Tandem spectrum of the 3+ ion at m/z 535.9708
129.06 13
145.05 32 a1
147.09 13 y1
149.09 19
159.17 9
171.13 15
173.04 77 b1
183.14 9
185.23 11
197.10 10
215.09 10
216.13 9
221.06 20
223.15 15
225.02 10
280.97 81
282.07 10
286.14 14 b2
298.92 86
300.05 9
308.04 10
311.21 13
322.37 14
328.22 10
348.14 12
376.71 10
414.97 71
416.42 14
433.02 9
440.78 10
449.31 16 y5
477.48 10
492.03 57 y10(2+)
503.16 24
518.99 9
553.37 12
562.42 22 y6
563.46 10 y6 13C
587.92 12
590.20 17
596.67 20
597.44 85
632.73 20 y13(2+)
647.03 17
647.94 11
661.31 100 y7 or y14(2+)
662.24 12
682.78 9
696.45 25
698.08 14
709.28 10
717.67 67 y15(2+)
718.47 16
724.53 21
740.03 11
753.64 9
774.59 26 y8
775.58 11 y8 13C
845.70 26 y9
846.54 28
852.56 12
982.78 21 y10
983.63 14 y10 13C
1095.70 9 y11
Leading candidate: [Carbamyl]-ELGAPIHALVLGTGSK [90%]
Mods: carbamylation on the N-terminus | Elemental formula: C71H120N20O22 | Calculated mass: 1604.8886 Da | Precursor mass error: +1.2 ppm | Matched intensity: 37% | Measured neutral mass: 1604.891 Da

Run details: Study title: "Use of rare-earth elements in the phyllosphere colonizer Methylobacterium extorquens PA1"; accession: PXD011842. Source organism: Methylorubrum extorquens PA1. Experimental condition: strain: PA1; material: bacterial cells. The digestion used trypsin. Run on Orbitrap Fusion, fragmented with HCD. The fragment scans are low resolution (about ±0.5 m/z).